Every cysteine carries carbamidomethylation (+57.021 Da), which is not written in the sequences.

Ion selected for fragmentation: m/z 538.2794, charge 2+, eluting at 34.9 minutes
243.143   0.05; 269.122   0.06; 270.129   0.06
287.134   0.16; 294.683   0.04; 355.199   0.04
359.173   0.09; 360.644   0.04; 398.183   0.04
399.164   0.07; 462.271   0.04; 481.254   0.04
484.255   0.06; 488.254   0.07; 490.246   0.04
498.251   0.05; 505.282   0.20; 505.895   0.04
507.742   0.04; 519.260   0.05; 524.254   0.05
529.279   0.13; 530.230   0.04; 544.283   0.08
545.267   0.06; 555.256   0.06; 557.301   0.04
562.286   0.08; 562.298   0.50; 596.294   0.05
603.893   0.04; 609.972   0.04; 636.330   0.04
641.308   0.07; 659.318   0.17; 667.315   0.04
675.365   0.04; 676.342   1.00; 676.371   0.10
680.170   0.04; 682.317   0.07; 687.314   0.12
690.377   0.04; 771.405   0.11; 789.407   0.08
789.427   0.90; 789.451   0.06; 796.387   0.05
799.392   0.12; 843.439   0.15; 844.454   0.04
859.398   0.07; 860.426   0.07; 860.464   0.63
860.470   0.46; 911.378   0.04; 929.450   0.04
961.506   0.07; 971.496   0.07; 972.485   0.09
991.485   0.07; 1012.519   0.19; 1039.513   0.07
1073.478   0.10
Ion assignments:
mz,ion
505.282,y4
562.298,y5 +G
676.342,y6 +N
789.427,y7 +I
860.464,y8 +A
961.506,y9 +T
481.254,y9++
287.134,b3 +NTA
929.450,b9
243.143,y2-H2O
488.254,y4-NH3
545.267,y5-NH3
659.318,y6-NH3
843.439,y8-NH3
269.122,b3-H2O
529.279,parent-H2O++
359.173,int. PFN
Proposed sequence: NTAINGPFNK - almost certain, 99%
Mods: none
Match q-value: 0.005
Cleavage: one end was not made by the enzyme

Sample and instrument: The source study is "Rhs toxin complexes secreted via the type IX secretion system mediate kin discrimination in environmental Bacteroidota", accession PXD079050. The biological source of the sample is Chryseobacterium nematophagum. Sample details: material: culture supernatant (secreted proteins); time: overnight culture; extract: TCA precipitation. Proteolytic enzyme: trypsin. The mass spectrometer was timsTOF HT.